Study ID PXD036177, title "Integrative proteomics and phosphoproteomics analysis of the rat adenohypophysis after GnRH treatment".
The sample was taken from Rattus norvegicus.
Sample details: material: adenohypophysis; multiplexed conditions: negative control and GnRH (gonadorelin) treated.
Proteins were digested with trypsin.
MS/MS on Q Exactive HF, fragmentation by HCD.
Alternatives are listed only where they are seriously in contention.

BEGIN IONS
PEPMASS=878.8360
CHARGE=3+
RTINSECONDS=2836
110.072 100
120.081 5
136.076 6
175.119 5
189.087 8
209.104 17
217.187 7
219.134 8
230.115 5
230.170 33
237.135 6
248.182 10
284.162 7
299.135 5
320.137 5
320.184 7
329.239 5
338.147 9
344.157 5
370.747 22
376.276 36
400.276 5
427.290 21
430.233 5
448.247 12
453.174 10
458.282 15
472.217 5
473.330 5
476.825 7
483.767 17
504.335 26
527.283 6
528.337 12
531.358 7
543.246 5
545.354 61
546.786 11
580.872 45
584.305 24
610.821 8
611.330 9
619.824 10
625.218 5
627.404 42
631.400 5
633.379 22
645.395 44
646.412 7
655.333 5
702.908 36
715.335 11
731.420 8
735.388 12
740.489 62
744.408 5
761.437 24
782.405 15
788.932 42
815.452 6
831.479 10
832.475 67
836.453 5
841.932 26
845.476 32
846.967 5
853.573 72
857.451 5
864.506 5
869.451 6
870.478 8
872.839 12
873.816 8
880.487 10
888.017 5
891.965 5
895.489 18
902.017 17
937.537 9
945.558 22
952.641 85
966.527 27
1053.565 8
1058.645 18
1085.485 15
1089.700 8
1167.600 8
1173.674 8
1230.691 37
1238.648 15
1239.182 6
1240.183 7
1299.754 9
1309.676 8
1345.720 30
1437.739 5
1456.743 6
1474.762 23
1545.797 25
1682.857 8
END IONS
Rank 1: [TMT6plex]-GLGAVILVHAEN[Deamidated]GDLIAQEQK[TMT6plex] (confidence 0.99)
Molecular formula: C111[13C]8H198N28[15N]2O36 | Theoretical neutral mass: 2633.4794 Da | Precursor mass error: +2.6 ppm | Matched intensity: 69% | Cleavages seen: 18 of 20 | Protein match: Dihydropyrimidinase-related protein 1 (Crmp1, Q62950) | Neutral mass: 2633.486 Da | Residues the ladder does not order: G1-L2, G3-A4
Annotated peaks:
- H immonium, 110.072
- int HA, 209.104
- whole tag, 230.170
- int VH, 237.135
- int HAE-H2O, 320.137
- int HAE, 338.147
- y1, 376.276
- b2, 400.276
- int HAEN[Deamidated], 453.174
- y2, 504.335
- b4, 528.337
- b9++, 545.354
- b10++, 580.872
- b5, 627.404
- y3, 633.379
- b11++, 645.395
- b12++, 702.908
- b13++, 731.420
- b6, 740.489
- y4-NH3, 744.408
- y4, 761.437
- b14++, 788.932
- y5-NH3, 815.452
- y5, 832.475
- y13++, 841.932
- b15++, 845.476
- b7, 853.573
- precursor-H2O+++, 872.839
- b16++, 902.017
- b17++, 937.537
- y6, 945.558
- b8, 952.641
- y7, 1058.645
- b9, 1089.700
- y8, 1173.674
- y9, 1230.691
- y10, 1345.720
- y11-H2O, 1456.743
- y11, 1474.762
- y12, 1545.797
- y13, 1682.857